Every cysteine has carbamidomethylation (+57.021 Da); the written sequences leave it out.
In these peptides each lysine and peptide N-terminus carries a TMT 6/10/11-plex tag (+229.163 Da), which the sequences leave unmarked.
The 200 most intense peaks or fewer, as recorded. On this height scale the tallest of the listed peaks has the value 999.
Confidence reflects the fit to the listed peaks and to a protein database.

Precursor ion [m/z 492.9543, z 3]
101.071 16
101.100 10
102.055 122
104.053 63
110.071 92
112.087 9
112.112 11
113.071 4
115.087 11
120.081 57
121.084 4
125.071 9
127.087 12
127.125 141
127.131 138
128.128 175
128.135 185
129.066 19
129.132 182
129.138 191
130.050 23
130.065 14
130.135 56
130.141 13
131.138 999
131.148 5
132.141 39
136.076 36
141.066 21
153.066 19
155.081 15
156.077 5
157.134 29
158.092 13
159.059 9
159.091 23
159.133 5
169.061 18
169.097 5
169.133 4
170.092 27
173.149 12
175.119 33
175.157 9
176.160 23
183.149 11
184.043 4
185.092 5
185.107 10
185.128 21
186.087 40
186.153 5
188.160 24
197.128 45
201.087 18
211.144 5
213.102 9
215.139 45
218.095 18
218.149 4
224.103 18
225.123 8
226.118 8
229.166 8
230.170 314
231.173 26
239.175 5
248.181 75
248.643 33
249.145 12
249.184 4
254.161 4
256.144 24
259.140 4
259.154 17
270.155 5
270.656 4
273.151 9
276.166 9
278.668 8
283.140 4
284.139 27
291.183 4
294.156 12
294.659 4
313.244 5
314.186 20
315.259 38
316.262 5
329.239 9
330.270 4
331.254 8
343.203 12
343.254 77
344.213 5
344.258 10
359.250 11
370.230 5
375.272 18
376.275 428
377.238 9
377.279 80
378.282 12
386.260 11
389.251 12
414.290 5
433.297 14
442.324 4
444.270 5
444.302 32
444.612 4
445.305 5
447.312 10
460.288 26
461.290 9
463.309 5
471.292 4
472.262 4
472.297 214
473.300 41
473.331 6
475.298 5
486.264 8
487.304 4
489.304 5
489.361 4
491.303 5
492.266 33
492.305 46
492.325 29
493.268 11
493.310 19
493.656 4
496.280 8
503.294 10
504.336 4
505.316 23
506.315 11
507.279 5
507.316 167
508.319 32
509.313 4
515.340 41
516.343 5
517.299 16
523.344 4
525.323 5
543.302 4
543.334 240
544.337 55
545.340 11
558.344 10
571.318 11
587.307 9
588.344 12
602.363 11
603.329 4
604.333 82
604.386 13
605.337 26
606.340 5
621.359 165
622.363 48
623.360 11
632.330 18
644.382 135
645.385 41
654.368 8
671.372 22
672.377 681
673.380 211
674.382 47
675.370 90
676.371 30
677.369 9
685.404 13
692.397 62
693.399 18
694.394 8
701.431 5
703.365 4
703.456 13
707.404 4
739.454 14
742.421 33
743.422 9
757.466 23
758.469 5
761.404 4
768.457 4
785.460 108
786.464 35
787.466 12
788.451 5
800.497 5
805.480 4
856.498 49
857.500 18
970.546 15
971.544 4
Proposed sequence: LEAEIANMK
Match confidence: 0.99
Calculated monoisotopic mass: 1475.8423 Da; Cleavages seen: 8 of 8; Precursor neutral mass: 1475.841 Da; Residues whose order the peaks leave open: none
Ions assigned:
102.06	immonium E
104.05	immonium M
127.13	reporter
127.13	reporter
128.13	reporter
128.14	reporter
129.13	reporter
129.14	reporter
130.14	reporter
130.14	reporter
131.14	reporter
131.15	reporter
132.14	reporter 13C
157.13	int(IA-CO)
158.09	int(AN-CO)
185.13	int(IA)
186.09	int(AN)
201.09	int(EA)
230.17	tag ion
231.17	tag ion 13C
254.16	y2++
315.26	a1
316.26	a1 13C
343.25	b1
344.26	b1 13C
359.25	y1-NH3
376.28	y1
377.28	y1 13C
378.28	y1 13C2
444.30	a2
445.31	a2 13C
472.30	b2
473.30	b2 13C
489.30	y2-H2O
507.32	y2
508.32	y2 13C
515.34	a3
516.34	a3 13C
525.32	b3-H2O
543.33	b3
544.34	b3 13C
545.34	b3 13C2
604.33	y3-NH3
605.34	y3-NH3 13C
606.34	y3-NH3 13C2
621.36	y3
622.36	y3 13C
644.38	a4
645.39	a4 13C
654.37	b4-H2O
672.38	b4
673.38	b4 13C
674.38	y4-H2O
675.37	y4-NH3
676.37	y4-NH3 13C
677.37	y4-NH3 13C2
692.40	y4
693.40	y4 13C
757.47	a5
758.47	a5 13C
785.46	b5
786.46	b5 13C
787.47	b5 13C2
788.45	y5-NH3
805.48	y5
856.50	b6
857.50	b6 13C
970.55	b7
971.54	b7 13C

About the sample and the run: Sample: Oreochromis niloticus niloticus. The sample: fraction: 10. Digestion: trypsin. Fragmentation was carried out by HCD, with Q Exactive as the instrument.